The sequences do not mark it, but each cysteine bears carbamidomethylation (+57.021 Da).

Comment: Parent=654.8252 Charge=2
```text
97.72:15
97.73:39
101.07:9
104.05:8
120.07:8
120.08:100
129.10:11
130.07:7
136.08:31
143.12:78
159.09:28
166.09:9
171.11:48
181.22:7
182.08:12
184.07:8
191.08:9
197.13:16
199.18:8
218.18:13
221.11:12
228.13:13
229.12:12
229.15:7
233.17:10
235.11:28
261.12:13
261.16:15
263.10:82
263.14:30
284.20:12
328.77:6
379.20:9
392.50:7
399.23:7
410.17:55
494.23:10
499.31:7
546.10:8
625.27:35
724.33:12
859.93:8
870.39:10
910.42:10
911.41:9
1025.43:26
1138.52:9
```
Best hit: GILDWVMDTMK
Probability correct: 0.99
PTMs: none
Elemental formula: C58H93N13O17S2
Monoisotopic mass: 1307.6254 Da
Precursor mass error: +8.0 ppm
Matched intensity: 33%
Bond coverage: 7 of 10
From protein: Kinesin motor domain-containing protein (NEMVEDRAFT_v1g167011, A7S6A9)
Protein positions: 395-405
Observed mass: 1307.636 Da
Residues the ladder does not order: G1-I2, T9-K11
Fragment annotation:
| m/z | ion |
|---|---|
| 379.20 | y3 |
| 494.23 | y4 |
| 625.27 | y5 |
| 724.33 | y6 |
| 910.42 | y7 |
| 1025.43 | y8 |
| 1138.52 | y9 |
| 171.11 | b2 |
| 284.20 | b3 |
| 399.23 | b4 |
| 129.10 | y1-H2O |
| 143.12 | a2 |
| 104.05 | imm(M) |
| 159.09 | imm(W) |

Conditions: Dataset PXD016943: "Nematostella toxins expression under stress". Origin (species): Nematostella vectensis. Conditions of this sample: material: whole polyps (3 females pooled); strain: North Carolina population; treatment: control (20 °C, normal conditions). Protein cleavage by trypsin. Run on Q Exactive, fragmented with HCD.